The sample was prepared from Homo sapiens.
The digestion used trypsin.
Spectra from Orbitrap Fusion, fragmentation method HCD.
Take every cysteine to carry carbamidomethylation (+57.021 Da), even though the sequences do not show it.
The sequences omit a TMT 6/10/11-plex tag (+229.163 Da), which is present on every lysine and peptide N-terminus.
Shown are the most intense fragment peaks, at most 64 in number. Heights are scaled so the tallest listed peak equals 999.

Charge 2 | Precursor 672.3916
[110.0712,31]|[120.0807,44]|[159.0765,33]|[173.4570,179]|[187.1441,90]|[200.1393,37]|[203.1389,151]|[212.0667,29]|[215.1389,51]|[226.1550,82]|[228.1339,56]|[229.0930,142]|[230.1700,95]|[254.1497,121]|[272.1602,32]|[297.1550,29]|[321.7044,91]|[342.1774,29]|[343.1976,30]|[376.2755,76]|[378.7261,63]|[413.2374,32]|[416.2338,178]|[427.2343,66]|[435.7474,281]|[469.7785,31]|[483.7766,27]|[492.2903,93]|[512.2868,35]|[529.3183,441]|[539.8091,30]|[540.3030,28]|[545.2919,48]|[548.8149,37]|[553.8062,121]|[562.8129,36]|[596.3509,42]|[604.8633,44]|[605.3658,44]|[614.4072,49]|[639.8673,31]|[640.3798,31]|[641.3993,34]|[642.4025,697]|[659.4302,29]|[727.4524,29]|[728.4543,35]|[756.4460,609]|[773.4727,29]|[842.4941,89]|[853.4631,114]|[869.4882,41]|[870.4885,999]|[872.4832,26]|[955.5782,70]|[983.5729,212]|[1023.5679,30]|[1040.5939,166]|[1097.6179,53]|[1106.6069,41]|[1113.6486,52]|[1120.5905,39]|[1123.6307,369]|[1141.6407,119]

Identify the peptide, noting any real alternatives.
* ADLINNLGTIA | 99%

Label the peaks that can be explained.
  159.0765 internal-GT
  187.1441 internal-TI-CO
  200.1393 internal-IN-CO
  203.1389 y2+
  215.1389 internal-TI
  228.1339 internal-IN
  229.0930 internal-NN
  230.1700 whole tag
  254.1497 internal-LGT-H2O
  272.1602 internal-LGT
  342.1774 internal-INN
  343.1976 y4-H2O+
  416.2338 b2+
  529.3183 b3+
  614.4072 a4+
  642.4025 b4+
  728.4543 a5+
  756.4460 b5+
  842.4941 a6+
  853.4631 b6-NH3+
  870.4885 b6+
  955.5782 a7+
  983.5729 b7+
  1023.5679 b8-NH3+
  1040.5939 b8+
  1113.6486 a9+
  1123.6307 b9-H2O+
  1141.6407 b9+